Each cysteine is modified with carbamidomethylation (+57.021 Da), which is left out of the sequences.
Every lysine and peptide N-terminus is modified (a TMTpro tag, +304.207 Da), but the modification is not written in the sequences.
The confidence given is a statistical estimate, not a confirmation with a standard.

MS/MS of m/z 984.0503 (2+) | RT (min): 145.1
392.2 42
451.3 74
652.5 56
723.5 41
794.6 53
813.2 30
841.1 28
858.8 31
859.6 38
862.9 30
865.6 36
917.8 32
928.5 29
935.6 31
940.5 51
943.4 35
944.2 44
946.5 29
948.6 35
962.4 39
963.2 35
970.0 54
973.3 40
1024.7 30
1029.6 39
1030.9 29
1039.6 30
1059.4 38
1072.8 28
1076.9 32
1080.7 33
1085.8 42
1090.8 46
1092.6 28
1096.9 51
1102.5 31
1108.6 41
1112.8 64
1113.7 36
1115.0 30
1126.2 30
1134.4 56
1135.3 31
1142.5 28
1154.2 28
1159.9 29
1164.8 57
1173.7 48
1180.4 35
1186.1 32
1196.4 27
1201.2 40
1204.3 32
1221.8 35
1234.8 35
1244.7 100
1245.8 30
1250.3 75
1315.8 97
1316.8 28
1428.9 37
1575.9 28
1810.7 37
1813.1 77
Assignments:
- 859.6: y7
- 1102.5: y9 +NE
- 1173.7: y10 +A
- 1244.7: y11 +A
- 1315.8: y12 +A
- 1428.9: y13 +L
- 1575.9: y14 +F
- 392.2: b1 +S
- 652.5: b3 +FL
- 723.5: b4 +A
- 794.6: b5 +A
- 865.6: b6 +A
- 1108.6: b8 +NE
- 1245.8: y11 13C
- 1316.8: y12 13C
Candidates:
#1 SFLAAANEEILESIR, probability 0.99
Modifications: only the fixed ones | Chemical formula: C81[13C]7H144N20[15N]2O28 | Theoretical neutral mass: 1966.0696 Da | Precursor error: +8.4 ppm | Intensity explained: 27% | Backbone bonds with an ion: 7 of 14 | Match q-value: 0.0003 | Observed mass: 1966.086 Da | Stretches of unproven order: N7-E8, E9-R15

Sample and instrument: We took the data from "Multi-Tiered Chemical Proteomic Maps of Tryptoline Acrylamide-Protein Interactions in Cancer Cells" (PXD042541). Sampled organism(s): Homo sapiens. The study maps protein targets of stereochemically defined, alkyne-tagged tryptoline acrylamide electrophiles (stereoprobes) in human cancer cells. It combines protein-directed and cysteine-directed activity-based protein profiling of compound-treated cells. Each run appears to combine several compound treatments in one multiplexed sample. Recorded for this sample: strain: Ramos; material: cells. The sample was digested using trypsin. Spectra were acquired by CID fragmentation. The fragment scans are low resolution (about ±0.5 m/z).